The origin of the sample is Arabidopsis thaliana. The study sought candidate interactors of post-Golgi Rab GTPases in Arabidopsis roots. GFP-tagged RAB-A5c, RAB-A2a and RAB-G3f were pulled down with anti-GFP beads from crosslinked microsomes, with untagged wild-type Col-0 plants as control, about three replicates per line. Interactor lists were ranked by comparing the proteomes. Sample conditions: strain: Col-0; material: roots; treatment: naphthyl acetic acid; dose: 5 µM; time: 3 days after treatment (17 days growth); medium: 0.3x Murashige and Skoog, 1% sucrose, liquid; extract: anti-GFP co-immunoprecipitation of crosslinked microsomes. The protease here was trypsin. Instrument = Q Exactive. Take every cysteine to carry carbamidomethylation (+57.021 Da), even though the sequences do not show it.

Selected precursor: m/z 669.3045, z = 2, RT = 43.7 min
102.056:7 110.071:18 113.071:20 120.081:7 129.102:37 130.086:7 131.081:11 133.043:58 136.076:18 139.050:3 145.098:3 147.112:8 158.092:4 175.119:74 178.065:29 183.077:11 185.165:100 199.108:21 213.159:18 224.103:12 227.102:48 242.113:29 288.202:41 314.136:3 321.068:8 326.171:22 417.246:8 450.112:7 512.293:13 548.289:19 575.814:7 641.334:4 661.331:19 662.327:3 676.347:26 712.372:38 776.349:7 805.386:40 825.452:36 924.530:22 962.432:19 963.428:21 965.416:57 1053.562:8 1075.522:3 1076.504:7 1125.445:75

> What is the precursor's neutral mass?
1336.594 Da; that is (m/z − 1.00728) times 2.

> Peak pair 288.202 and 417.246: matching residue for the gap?
The peaks are 129.044 apart, matching glutamate (E) with residue mass 129.043.

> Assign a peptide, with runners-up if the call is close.
- LVCCEQMEIR (0.99)

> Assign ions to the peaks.
E immonium 102.056 | C(cam) immonium 133.043 | y1-NH3+ 158.092 | y1+ 175.119 | a2+ 185.165 | b2+ 213.159 | y2+ 288.202 | internal-CC 321.068 | y3+ 417.246 | internal-CCE 450.112 | y4+ 548.289 | y5+ 676.347 | y6+ 805.386 | y7+ 965.416 | y8+ 1125.445

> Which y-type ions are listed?
y1, y2, y3, y4, y5, y6, y7 and y8.

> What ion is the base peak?
m/z 185.165 is labelled a2+, which refers to the first 2 residues (LV), charge 1+, minus CO.

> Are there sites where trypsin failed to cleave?
Zero missed sites.